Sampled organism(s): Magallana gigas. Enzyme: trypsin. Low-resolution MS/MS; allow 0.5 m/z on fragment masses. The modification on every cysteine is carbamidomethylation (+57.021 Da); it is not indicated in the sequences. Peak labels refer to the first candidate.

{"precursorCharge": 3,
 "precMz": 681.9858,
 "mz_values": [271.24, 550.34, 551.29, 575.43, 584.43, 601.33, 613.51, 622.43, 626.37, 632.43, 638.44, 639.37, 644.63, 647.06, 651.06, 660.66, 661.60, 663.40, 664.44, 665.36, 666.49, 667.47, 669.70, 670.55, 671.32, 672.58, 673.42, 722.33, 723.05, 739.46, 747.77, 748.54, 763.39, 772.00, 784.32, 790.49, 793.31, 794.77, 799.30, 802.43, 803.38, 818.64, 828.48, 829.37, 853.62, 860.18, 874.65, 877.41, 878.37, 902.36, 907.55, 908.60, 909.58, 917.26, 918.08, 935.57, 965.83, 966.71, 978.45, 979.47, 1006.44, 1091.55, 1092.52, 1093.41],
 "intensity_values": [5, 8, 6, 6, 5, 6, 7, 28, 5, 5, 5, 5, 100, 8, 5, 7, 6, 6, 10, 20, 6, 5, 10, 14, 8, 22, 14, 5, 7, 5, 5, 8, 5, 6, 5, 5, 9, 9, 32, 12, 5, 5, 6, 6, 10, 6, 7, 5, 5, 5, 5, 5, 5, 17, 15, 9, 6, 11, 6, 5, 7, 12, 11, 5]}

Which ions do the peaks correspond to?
{"550.34": "y4", "601.33": "b5", "626.37": "b10(2+)", "665.36": "y5", "666.49": "y5 iso1", "722.33": "y11(2+)", "793.31": "y6", "877.41": "b7", "907.55": "y7", "935.57": "b15(2+)", "1006.44": "b8"}

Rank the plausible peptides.
  VTREDFEEMNKDLFDR (99%)